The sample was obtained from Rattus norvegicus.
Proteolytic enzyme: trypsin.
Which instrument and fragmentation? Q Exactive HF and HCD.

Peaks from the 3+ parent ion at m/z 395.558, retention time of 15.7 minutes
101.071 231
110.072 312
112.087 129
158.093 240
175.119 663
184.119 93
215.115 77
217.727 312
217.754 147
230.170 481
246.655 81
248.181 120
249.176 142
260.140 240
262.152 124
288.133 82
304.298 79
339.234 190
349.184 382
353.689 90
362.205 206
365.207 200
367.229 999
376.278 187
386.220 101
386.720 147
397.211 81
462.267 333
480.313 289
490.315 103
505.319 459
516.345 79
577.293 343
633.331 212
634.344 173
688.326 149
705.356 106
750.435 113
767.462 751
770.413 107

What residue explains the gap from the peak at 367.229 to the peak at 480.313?
Difference 113.084, in line with leucine or isoleucine (L/I) (residue mass 113.084).

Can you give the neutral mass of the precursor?
1183.652 Da, which is the difference m/z − 1.00728 multiplied by 3.

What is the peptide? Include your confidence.
[TMT6plex]-HLQDLSSR [0.90]; [TMT6plex]-HIQDLSSR [0.05]
I/L variants: identical fragment masses.

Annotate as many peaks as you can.
101.071 imm(Q), 110.072 imm(H), 112.087 imm(R-NH3), 158.093 y1-NH3, 175.119 y1, 184.119 b1^2, 230.170 intact tag, 262.152 y2, 339.234 a1, 349.184 y3, 353.689 b4-NH3^2, 362.205 b4^2, 367.229 b1, 462.267 y4, 480.313 b2, 577.293 y5, 688.326 y6-NH3, 705.356 y6

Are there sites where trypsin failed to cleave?
No missed sites.

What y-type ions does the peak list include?
y1, y2, y3, y4, y5 and y6.